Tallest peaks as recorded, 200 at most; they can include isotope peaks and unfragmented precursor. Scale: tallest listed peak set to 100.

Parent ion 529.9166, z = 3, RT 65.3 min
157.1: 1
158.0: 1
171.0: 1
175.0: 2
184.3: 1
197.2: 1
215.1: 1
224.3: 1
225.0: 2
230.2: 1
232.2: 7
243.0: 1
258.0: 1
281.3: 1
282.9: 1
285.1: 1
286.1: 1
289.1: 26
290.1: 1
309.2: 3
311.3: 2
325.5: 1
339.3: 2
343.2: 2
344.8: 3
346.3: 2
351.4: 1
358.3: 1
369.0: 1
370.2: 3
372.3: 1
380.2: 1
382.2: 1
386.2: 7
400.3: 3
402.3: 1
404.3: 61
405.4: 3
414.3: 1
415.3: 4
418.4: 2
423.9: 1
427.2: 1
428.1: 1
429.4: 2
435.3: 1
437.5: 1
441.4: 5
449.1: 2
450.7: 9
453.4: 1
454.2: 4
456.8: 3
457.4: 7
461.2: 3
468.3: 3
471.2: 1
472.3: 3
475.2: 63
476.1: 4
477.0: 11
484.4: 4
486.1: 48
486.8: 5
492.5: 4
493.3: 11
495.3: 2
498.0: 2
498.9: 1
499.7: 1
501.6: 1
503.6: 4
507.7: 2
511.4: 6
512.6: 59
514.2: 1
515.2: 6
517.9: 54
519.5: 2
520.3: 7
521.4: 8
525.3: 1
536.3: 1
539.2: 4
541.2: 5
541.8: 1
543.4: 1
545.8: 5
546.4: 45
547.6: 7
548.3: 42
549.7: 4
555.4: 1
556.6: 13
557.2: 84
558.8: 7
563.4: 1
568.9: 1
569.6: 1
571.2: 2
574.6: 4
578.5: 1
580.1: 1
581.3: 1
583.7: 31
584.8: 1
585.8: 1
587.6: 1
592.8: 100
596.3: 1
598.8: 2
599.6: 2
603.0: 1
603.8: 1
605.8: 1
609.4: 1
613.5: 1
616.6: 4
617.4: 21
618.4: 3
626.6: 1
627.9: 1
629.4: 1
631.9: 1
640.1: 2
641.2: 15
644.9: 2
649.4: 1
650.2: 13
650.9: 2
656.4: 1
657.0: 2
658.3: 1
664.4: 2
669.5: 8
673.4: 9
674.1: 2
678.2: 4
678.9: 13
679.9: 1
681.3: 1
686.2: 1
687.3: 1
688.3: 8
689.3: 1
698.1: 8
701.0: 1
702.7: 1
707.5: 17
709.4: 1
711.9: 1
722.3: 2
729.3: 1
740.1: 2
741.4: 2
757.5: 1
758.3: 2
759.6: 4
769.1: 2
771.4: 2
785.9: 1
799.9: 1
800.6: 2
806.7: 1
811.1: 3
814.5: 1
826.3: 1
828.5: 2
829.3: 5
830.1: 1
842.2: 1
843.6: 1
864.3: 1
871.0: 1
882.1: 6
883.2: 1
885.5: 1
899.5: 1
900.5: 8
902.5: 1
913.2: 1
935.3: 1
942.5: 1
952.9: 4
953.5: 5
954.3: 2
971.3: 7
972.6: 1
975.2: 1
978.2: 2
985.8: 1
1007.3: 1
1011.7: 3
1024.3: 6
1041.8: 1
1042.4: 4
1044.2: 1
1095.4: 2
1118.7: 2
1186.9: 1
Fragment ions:
ion	m/z
y2	232.2
y3	289.1
b4-H2O	339.3
y4-H2O	386.2
y4	404.3
y4 iso1	405.4
b11(2+)	450.7
b5	472.3
y5	475.2
y5 iso1	476.1
b6-H2O	541.2
y6	546.4
b14-H2O(2+)	548.3
b14(2+)	557.2
b15(2+)	592.8
y7	617.4
y7 iso1	618.4
b16-H2O(2+)	641.2
b16(2+)	650.2
y17(2+)	673.4
b17(2+)	678.9
y8	688.3
y8 iso1	689.3
b18(2+)	707.5
b10	829.3
b11	900.5
b12-H2O	953.5
Top hit: ELGGDSGAAAAAAAADGGR (very high)
Modifications: none | Elemental formula: C62H102N22O27 | Intensity explained: 51% | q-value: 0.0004 | Taxon: Trichonephila clavipes | Observed mass: 1586.728 Da | Order not fixed by the main ion series: E1-L2, G3-D5, S6-A10

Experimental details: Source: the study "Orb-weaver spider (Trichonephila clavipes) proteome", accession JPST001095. Source organism: Trichonephila clavipes. The sample: material: dragline silk. The proteins were cleaved with trypsin. Mass spectrometer: LTQ Orbitrap. Fragments were measured at unit resolution, so match them within 0.5 m/z.